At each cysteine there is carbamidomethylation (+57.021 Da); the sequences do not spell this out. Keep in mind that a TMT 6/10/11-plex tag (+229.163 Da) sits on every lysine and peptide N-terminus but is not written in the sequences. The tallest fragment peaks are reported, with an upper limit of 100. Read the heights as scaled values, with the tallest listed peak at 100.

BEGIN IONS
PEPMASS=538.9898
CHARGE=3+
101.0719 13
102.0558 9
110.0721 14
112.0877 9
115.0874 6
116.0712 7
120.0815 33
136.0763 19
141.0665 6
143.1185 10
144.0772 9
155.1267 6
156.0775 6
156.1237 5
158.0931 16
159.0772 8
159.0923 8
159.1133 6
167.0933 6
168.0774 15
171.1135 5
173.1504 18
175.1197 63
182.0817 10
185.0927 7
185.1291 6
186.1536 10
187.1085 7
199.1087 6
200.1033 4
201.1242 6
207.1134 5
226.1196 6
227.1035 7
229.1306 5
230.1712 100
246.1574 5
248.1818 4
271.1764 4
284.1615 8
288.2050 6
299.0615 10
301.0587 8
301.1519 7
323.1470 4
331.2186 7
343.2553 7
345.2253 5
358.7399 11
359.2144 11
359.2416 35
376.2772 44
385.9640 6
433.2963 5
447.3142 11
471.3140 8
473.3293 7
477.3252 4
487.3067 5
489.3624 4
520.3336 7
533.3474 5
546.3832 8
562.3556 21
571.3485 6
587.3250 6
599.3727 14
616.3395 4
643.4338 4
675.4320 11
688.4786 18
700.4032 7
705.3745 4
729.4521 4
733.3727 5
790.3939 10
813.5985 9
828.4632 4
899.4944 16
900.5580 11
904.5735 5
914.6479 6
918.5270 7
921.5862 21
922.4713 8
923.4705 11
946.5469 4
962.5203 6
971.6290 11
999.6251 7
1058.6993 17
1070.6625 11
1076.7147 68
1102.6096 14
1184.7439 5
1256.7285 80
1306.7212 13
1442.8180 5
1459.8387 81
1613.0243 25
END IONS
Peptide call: EKPSVAADIAR
Confidence: secure, 99%
Not ruled out: none
Modifications: only the fixed ones
Chemical formula: C65[13C]8H125N17[15N]2O21
Calculated monoisotopic mass: 1613.9507 Da
Error: -1.9 ppm
Matched intensity: 36%
Backbone bonds with an ion: 9 of 10
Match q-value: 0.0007
Protein match: DNA topoisomerase (topB, Q0K5G1)
Species: Cupriavidus necator
Termini: one end was not made by the enzyme
Stretches of unproven order: P3-S4
Fragment assignments:
102.0558 → immonium E
112.0877 → immonium R-NH3
158.0931 → y1-NH3
175.1197 → y1
229.1306 → y2-NH3
230.1712 → intact tag
246.1574 → y2
284.1615 → internal-PSV
331.2186 → a1
358.7399 → b2^2+
359.2144 → b1
359.2416 → y3
562.3556 → b7-H2O^2+
571.3485 → b7^2+
616.3395 → y6
688.4786 → a2
899.4944 → y9
900.5580 → b4
971.6290 → a5
999.6251 → b5
1070.6625 → b6
1256.7285 → b8

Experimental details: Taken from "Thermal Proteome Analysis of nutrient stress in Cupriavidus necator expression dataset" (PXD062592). Species: Cupriavidus necator H16. Experimental condition: strain: H16; material: cells. The peptides come from proteins digested with trypsin. The instrument in this experiment was Q Exactive. These are deconvoluted peaks, so an ion of higher charge, the precursor included, can appear at its 1+ m/z.